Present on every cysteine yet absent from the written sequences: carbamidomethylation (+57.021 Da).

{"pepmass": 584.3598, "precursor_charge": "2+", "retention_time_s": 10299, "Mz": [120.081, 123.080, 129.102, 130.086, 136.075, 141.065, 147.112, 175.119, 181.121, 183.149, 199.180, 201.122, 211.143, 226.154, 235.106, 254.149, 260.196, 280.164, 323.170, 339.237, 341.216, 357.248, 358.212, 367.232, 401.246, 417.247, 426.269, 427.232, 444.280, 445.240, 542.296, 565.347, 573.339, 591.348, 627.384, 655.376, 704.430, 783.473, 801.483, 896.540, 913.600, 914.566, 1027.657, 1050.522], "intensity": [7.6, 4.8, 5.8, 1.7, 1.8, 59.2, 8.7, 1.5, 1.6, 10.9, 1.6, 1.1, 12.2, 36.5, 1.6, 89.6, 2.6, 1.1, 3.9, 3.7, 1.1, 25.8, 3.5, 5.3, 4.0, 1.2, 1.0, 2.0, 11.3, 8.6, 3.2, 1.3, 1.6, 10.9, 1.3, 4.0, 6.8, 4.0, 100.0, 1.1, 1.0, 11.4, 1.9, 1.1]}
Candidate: (carb)-PLLPLFSPIK 0.99
Modifications: carbamylation on the N-terminus
Formula: C58H94N12O13
Calculated monoisotopic mass: 1166.7063 Da
Precursor mass error: -1.1 ppm
Matched intensity: 94%
Backbone bonds with an ion: 9 of 9
Protein match: Sal-like protein 2 (SALL2, Q9Y467)
Residues whose order the peaks leave open: none
Assigned peaks: y1 at 147.112 | y2 at 260.196 | y3 at 357.248 | y4 at 444.280 | y5 at 591.348 | y6 at 704.430 | y7 at 801.483 | y7^2+ at 401.246 | y8 at 914.566 | y9 at 1027.657 | b1 at 141.065 | b2 at 254.149 | b3 at 367.232 | y1-H2O at 129.102 | y1-NH3 at 130.086 | y4-H2O at 426.269 | y5-H2O at 573.339 | y7-H2O at 783.473 | a2 at 226.154 | a3 at 339.237 | LP-CO internal at 183.149 | LP internal at 211.143 | FS internal at 235.106 | PLF internal at 358.212 | PLFS internal at 445.240 | PLFSP internal at 542.296 | PLFSPI internal at 655.376 | Imm-F at 120.081

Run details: Material from Homo sapiens was analysed. Digest: trypsin. Ion dissociation was performed by HCD.